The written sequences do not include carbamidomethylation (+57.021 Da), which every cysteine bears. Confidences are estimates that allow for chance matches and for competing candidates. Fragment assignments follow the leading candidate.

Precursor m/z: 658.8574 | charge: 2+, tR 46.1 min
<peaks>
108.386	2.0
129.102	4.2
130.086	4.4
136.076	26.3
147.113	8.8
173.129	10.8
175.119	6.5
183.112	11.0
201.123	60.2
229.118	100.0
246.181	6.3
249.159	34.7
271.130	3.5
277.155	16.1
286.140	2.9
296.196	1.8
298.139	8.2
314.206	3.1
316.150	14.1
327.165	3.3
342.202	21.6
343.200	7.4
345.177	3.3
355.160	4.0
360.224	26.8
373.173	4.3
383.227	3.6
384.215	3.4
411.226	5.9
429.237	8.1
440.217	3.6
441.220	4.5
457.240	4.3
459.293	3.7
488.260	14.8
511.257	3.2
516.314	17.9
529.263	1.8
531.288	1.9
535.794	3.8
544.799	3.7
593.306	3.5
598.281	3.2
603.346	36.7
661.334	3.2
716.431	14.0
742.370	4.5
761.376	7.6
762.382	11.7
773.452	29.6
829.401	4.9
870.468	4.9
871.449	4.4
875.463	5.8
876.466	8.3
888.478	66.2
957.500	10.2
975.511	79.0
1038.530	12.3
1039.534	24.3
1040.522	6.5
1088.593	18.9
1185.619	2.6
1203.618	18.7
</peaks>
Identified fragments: 129.102 y1-H2O, 130.086 y1-NH3, 147.113 y1, 201.123 a2, 229.118 b2, 246.181 y2, 286.140 internal N[Deamidated]GL, 298.139 internal DLS-H2O, 314.206 a3, 316.150 internal DLS, 342.202 b3, 343.200 y3-NH3, 360.224 y3, 373.173 internal LSN[Deamidated]G, 411.226 b4-H2O, 429.237 b4, 459.293 y4, 488.260 y10^2, 516.314 y5, 535.794 y11-H2O^2, 544.799 y11^2, 593.306 y12-H2O^2, 603.346 y6, 716.431 y7, 773.452 y8, 870.468 y9-H2O, 871.449 y9-NH3, 888.478 y9, 975.511 y10, 1088.593 y11, 1185.619 y12-H2O, 1203.618 y12
Putative peptide: IDLSN[Deamidated]GLSGVNVK
Conf.: 0.99
Also possible: none in contention
Modifications: deamidation on N5; Formula: C56H97N15O21; Calculated mass: 1315.6983 Da; Matched intensity: 71%; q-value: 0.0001; Protein's organism: Psylliodes chrysocephalus; Neutral mass: 1315.700 Da

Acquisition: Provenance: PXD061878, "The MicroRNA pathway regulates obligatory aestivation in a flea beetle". Species sampled: Psylliodes chrysocephalus. Sample details: material: whole body, adult females (pool of 4). The sample was digested using trypsin. Fragmentation: HCD; instrument: Q Exactive.